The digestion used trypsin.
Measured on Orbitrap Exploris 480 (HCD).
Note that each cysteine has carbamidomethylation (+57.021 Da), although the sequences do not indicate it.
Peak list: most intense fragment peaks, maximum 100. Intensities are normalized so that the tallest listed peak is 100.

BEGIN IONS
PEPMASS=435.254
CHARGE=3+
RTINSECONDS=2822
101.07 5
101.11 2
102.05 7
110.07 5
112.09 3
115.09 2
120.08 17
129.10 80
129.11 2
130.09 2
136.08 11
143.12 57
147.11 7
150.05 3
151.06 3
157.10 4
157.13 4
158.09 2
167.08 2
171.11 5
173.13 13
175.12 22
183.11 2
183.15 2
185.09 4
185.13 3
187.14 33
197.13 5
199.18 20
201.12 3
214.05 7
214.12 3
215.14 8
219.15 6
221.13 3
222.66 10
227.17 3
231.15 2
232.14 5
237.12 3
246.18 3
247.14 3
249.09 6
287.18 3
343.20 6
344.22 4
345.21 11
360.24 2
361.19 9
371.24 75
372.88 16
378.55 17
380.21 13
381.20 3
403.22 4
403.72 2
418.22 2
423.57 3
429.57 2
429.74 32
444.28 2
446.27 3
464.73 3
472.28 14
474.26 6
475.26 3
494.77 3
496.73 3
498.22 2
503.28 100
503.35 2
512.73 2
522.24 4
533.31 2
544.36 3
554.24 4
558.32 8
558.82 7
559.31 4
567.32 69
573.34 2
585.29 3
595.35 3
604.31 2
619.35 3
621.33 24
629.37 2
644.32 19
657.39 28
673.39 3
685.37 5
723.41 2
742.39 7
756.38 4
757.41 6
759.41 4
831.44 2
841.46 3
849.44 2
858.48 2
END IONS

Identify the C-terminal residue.
Arginine (R)

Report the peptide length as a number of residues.
Residue count: 11.

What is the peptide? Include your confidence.
* GIKFVGEEIRR, probability 0.99

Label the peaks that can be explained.
101.11 → immonium K
102.05 → immonium E
112.09 → immonium R-NH3
120.08 → immonium F
129.11 → immonium R
143.12 → a2
158.09 → y1-NH3
171.11 → b2
175.12 → y1
222.66 → y3(2+)
287.18 → y4(2+)
378.55 → y9(3+)
380.21 → y6(2+)
429.57 → p-NH3(3+)
429.74 → y7(2+)
446.27 → b4
494.77 → y8-NH3(2+)
503.28 → y8(2+)
558.32 → y9-H2O(2+)
558.82 → y9-NH3(2+)
567.32 → y9(2+)
573.34 → y4
685.37 → y5-NH3
742.39 → y6-NH3
759.41 → y6
858.48 → y7